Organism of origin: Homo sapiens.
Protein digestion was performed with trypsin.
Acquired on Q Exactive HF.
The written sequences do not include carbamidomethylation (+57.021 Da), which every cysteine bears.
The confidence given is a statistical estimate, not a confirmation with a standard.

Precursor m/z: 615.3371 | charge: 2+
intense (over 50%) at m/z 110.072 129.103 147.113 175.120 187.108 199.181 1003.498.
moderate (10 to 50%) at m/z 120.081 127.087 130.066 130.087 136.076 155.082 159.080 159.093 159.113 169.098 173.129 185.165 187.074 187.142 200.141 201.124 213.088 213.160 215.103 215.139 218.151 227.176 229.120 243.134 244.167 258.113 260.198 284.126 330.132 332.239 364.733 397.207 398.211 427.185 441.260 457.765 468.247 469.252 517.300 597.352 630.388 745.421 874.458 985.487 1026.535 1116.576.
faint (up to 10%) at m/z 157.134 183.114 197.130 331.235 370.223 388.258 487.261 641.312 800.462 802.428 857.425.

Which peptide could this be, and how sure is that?
1) ILEEDLEQIK (99%)

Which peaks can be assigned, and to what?
| m/z | ion |
|---|---|
| 129.103 | y1-18 |
| 130.087 | y1-17 |
| 147.113 | y1 |
| 199.181 | a2 |
| 227.176 | b2 |
| 260.198 | y2 |
| 388.258 | y3 |
| 517.300 | y4 |
| 630.388 | y5 |
| 745.421 | y6 |
| 857.425 | y7-17 |
| 874.458 | y7 |
| 985.487 | y8-18 |
| 1003.498 | y8 |
| 1116.576 | y9 |

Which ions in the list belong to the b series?
b2.

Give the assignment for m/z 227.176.
The ion b2 gives the peak at m/z 227.176; it corresponds to the first 2 residues (IL), charge 1+.

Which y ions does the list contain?
y1, y2, y3, y4, y5, y6, y7, y8 and y9.

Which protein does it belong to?
Centrosome-associated protein CEP250 (CEP250, Q9BV73), residues 1680 to 1689.